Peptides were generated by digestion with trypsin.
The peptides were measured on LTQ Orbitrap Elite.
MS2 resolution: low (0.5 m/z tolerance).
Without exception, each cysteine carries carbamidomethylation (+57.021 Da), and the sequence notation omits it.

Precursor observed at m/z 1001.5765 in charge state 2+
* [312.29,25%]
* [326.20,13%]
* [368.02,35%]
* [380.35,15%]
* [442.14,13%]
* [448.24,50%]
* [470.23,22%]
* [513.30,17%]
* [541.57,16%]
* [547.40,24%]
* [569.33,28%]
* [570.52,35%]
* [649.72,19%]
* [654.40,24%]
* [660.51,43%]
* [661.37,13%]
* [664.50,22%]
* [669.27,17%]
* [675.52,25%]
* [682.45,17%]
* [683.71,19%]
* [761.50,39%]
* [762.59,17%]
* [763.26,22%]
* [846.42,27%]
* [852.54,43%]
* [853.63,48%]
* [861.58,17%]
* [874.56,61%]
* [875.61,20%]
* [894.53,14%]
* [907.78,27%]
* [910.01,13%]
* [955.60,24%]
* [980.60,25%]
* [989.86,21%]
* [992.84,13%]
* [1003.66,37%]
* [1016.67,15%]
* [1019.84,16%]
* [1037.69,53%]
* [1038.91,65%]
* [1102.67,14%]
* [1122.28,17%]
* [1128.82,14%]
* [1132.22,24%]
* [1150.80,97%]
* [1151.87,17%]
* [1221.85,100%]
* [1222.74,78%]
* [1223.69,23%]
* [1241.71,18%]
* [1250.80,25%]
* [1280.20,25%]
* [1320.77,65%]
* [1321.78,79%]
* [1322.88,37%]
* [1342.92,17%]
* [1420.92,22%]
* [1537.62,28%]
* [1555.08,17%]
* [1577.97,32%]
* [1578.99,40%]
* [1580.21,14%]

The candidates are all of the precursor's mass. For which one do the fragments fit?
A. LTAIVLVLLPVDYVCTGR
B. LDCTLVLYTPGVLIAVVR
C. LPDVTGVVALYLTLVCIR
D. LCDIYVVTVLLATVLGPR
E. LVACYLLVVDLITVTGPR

Which one? C, LPDVTGVVALYLTLVCIR. b and y ions matched in the spectrum: 1 for A, 1 for B, 17 for C, 6 for D and 0 for E.

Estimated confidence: 0.99
Fragment ions: y3 448.24, y4 547.40, y5 660.51, y6 761.50, y7 874.56, y8 1037.69, y9 1150.80, y10 1221.85, y11 1320.77, y14 1577.97, b3 326.20, b7 682.45, b9 852.54, b11 1128.82, b12 1241.71, b13 1342.92, b15 1555.08, b7-18 664.50, a7 654.40, p-18(2+) 992.84, y5 M+1 661.37, y6 M+1 762.59, y7 M+1 875.61, y9 M+1 1151.87, y10 M+1 1222.74